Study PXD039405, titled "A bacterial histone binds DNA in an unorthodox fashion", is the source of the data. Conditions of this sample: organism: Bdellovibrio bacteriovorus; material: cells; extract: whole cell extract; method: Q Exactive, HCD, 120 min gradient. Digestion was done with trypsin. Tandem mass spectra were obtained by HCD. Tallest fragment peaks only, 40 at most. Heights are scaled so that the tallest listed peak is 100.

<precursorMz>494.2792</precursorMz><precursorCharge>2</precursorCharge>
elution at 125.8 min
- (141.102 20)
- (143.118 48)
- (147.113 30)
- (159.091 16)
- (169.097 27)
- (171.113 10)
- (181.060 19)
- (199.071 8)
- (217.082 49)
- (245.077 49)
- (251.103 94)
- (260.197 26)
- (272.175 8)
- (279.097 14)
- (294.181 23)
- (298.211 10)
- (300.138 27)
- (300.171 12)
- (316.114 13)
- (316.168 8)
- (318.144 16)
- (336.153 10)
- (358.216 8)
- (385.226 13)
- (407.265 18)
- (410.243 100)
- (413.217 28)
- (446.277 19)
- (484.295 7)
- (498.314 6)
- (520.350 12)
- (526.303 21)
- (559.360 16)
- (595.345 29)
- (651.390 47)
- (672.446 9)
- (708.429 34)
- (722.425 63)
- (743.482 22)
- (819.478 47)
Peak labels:
y1: 147.113
y2: 260.197
y3: 446.277
y4: 559.360
y5: 672.446
y6: 743.482
b2: 245.077
b3: 316.114
a2: 217.082
internal-ALL: 298.211
internal-ALLW: 484.295
imm. W: 159.091
Leading candidate: DEALLWLK
ID confidence: 99%
Molecular formula: C47H74N10O13; Theoretical neutral mass: 986.5437 Da; Precursor mass error: +0.2 ppm; Backbone bonds with an ion: 6 of 7; Observed mass: 986.544 Da; Stretches of unproven order: D1-E2